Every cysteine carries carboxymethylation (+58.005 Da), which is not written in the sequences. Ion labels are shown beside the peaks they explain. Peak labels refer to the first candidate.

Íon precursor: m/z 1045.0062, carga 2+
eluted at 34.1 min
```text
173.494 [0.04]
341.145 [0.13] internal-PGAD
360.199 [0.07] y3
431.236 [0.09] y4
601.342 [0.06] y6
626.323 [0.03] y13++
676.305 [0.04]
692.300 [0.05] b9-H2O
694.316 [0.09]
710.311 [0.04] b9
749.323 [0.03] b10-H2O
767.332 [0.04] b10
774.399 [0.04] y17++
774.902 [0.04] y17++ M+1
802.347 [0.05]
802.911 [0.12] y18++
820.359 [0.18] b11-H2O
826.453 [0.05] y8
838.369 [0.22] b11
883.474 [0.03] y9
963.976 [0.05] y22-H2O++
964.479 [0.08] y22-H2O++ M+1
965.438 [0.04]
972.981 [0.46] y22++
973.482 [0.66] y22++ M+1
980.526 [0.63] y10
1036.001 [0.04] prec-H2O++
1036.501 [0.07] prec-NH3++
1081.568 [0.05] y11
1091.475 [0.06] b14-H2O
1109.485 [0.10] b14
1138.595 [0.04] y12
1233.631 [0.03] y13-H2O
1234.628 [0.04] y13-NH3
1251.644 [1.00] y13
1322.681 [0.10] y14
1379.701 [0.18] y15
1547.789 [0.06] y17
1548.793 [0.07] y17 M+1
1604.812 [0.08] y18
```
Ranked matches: {"GSPGADGPAGAP[Oxidation]GTPGPQGIAGQR": "high"}
Modifications: oxidation on P12; Precursor error: -0.3 ppm; Bond coverage: 14 of 23; Observed mass: 2087.998 Da; Residues whose order the peaks leave open: G1-S2, P3-D6, P8-A9, P17-Q18, G19-I20, G22-R24

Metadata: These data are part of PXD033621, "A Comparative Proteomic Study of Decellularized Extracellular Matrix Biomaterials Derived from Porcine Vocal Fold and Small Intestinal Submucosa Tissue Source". The sample was obtained from Sus scrofa. Conditions of this sample: material: vocal fold; treatment: native (not decellularized). The protease used was trypsin. Acquisition was done on Orbitrap Fusion.